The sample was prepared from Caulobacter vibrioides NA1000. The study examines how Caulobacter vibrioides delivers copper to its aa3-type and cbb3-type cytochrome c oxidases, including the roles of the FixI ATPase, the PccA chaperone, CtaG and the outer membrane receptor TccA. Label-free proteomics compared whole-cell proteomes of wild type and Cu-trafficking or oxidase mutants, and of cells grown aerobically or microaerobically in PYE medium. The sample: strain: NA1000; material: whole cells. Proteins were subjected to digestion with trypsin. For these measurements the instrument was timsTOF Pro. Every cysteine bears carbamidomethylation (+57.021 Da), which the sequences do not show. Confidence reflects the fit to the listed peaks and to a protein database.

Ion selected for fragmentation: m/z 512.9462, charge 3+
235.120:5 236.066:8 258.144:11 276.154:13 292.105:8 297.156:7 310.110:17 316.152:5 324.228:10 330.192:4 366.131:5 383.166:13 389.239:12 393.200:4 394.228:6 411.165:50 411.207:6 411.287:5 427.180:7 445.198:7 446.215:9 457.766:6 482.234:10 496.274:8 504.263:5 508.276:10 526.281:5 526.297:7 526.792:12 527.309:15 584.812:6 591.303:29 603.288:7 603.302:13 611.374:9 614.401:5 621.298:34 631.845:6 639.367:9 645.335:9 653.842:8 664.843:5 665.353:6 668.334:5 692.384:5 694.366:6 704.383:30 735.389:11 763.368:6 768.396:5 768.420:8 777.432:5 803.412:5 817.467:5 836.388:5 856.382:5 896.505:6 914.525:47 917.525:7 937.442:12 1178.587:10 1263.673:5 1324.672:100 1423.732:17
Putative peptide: LVTGDHPLLSDLEK
Match probability: 99%
Modified residues: none
Elemental formula: C68H113N17O23
Mass error: -1.8 ppm
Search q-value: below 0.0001
Protein: Putative 8-amino-7-oxononanoate synthase (bioF, B8GVE2)
Position in protein: 79-92
Protein's organism: Caulobacter vibrioides
Measured neutral mass: 1535.817 Da
Peak labels: internal HP (235.120), y(2)-18 (258.144), y(2) (276.154), internal LSD (316.152), internal PLL (324.228), y(3) (389.239), internal TGDH (411.165), y(8)(2+) (457.766), y(4) (504.263), b(10)-18(2+) (508.276), y(9)(2+) (526.297), y(5) (591.303), y(11)-18(2+) (603.302), y(12)-18(2+) (653.842), y(6) (704.383), y(7) (817.467), y(8)-18 (896.505), y(8) (914.525), y(12) (1324.672), y(13) (1423.732)